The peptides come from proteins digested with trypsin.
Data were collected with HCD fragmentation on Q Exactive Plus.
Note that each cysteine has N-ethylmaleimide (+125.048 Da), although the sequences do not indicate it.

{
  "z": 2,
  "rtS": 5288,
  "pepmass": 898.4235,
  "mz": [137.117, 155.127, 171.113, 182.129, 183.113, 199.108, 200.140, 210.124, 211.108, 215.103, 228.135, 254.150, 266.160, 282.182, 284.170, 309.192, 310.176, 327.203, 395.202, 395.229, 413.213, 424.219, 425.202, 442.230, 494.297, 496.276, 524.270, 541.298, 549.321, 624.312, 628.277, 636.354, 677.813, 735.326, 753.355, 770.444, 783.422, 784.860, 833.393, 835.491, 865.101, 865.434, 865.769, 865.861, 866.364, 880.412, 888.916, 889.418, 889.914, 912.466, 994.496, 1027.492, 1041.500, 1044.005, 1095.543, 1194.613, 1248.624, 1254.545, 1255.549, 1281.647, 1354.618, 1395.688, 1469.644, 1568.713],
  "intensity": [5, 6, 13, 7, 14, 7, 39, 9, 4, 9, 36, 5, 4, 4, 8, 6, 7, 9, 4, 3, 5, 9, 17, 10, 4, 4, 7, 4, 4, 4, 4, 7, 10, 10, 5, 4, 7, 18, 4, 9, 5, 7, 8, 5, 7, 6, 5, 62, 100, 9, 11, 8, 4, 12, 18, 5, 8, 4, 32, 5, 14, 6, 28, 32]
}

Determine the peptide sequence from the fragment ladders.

The precursor sits at m/z 898.4235 with charge 2+, so the neutral mass is 1794.832 Da.

y series (read from the C-terminus; start 19.018, water plus a proton):
y1 155.127: +136.109 = K(+8.01)
y2 284.170: +129.043 = E
y3 413.213: +129.043 = E
y4 549.321: +136.108 = K(+8.01)
y5 636.354: +87.033 = S
y6 783.422: +147.068 = F
y7 912.466: +129.044 = E
y8 1027.492: +115.026 = D
y9 1255.549: +228.057 = C(+125.05)
y10 1354.618: +99.069 = V
y11 1469.644: +115.026 = D
y12 1568.713: +99.069 = V
Spacing between the final y ion and MH+: 227.13 = a gap that could be A + R, or L/I + N, or Q + V

b series, N-terminal end first, starting from the mass of a proton (1.007):
b2 228.135: +227.128 = a gap that could be A + R, or L/I + N, or Q + V
b3 327.203: +99.068 = V
b4 442.230: +115.027 = D
b5 541.298: +99.068 = V

Combined: {227.128}VDVCDEFSK[Label:13C(6)15N(2)]EEK[Label:13C(6)15N(2)]. These steps give only the mass of each gap.

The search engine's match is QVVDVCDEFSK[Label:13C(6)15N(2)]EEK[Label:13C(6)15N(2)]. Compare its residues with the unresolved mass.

Gap 227.128 -> QV (227.127)
Its calculated mass is 1794.832 Da, and the precursor gives 1794.832.

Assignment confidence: 0.99
Annotation: 137.117 y1-H2O, 155.127 y1, 200.140 a2, 210.124 b2-H2O, 211.108 b2-NH3, 215.103 internal VD, 228.135 b2, 266.160 y2-H2O, 284.170 y2, 309.192 b3-H2O, 310.176 b3-NH3, 327.203 b3, 395.202 y3-H2O, 413.213 y3, 424.219 b4-H2O, 425.202 b4-NH3, 442.230 b4, 524.270 b5-NH3, 541.298 b5, 549.321 y4, 628.277 y9++, 636.354 y5, 677.813 y10++, 735.326 y11++, 783.422 y6, 784.860 y12++, 866.364 b7-H2O, 889.418 precursor-H2O++, 889.914 precursor-NH3++, 912.466 y7, 1027.492 y8, 1255.549 y9, 1354.618 y10, 1469.644 y11, 1568.713 y12